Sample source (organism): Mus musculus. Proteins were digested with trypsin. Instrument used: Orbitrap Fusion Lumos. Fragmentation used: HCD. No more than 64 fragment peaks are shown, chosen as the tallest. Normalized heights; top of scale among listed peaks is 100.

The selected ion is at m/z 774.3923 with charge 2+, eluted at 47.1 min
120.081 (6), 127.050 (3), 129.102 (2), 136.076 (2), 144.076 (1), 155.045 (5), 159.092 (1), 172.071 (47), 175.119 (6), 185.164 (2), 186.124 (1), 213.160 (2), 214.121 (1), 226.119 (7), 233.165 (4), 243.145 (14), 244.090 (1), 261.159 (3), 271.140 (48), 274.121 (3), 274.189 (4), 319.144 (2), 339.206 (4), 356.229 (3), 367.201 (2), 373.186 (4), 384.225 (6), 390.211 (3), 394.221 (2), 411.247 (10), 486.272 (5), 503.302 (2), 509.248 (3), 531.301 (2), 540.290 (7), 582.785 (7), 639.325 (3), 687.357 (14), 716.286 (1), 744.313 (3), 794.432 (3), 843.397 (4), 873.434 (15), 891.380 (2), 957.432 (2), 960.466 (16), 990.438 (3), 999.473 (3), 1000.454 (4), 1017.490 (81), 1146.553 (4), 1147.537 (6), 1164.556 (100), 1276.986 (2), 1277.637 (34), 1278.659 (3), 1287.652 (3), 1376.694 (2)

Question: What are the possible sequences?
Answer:
#1 GNVLFGSWFEHVR: 0.99

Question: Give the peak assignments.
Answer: 120.081 Imm-F, 144.076 a2, 155.045 b2-17, 159.092 Imm-W, 172.071 b2, 175.119 y1, 185.164 internal VL-28, 213.160 internal VL, 233.165 internal LF-28, 243.145 a3, 261.159 internal LF, 271.140 b3, 274.121 internal SW, 274.189 y2, 356.229 a4, 367.201 b4-17, 384.225 b4, 394.221 y3-17, 411.247 y3, 509.248 y8(2+), 531.301 b5, 540.290 y4, 582.785 y9(2+), 639.325 y10(2+), 687.357 y5, 873.434 y6, 960.466 y7, 999.473 y8-18, 1000.454 y8-17, 1017.490 y8, 1146.553 y9-18, 1147.537 y9-17, 1164.556 y9, 1277.637 y10, 1376.694 y11

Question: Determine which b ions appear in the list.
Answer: b2, b3, b4 and b5.

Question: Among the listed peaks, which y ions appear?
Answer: y1, y2, y3, y4, y5, y6, y7, y8, y9, y10 and y11.

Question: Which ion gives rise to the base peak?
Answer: m/z 1164.556 = y9; the last 9 residues (FGSWFEHVR), charge 1+.